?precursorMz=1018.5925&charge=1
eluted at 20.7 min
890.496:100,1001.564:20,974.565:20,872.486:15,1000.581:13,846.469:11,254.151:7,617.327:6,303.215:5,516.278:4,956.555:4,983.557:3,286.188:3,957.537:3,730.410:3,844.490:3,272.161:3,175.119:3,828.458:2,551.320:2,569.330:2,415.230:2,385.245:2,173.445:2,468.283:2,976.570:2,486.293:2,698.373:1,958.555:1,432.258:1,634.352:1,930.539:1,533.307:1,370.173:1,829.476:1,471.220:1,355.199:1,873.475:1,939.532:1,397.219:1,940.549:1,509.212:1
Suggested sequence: ATVITTEKR 65%; or ATVLTTERK 20%
Precursor neutral mass: 1017.585 Da
Peak labels (top candidate): 175.119 y1; 303.215 y2; 432.258 y3; 533.307 y4; 634.352 y5; 272.161 b3; 385.245 b4; 486.293 b5; 516.278 y4-NH3; 617.327 y5-NH3; 730.410 y6-NH3; 829.476 y7-NH3; 468.283 b5-H2O; 569.330 b6-H2O; 698.373 b7-H2O; 1000.581 precursor-H2O; 1001.564 precursor-NH3

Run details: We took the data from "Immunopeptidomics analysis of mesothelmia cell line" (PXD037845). Taxonomy: Homo sapiens. Enzyme field: none; sample not digested. Acquisition instrument: Orbitrap Fusion.